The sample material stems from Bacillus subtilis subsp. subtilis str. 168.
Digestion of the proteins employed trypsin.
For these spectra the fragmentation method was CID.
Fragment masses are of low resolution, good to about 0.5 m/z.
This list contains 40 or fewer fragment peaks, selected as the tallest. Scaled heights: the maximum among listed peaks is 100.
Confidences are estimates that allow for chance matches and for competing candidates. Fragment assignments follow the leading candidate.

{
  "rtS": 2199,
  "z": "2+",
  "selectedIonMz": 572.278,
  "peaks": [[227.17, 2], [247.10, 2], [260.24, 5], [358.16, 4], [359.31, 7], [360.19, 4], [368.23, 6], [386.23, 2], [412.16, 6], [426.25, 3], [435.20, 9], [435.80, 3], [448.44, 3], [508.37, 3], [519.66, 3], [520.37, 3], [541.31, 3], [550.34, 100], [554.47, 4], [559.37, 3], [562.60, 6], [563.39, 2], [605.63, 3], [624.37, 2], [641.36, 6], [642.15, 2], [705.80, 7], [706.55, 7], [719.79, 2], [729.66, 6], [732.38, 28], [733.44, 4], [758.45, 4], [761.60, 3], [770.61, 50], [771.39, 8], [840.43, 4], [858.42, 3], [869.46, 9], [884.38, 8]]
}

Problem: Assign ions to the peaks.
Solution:
247.10 a2
260.24 y2
412.16 b3
435.20 y7 2+
520.37 y4
624.37 b5
732.38 y6
733.44 y6 M+1
869.46 y7
884.38 b7

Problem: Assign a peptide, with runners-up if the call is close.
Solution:
1) [Delta:H(2)C(2)]-TFHPDMEIK | fairly high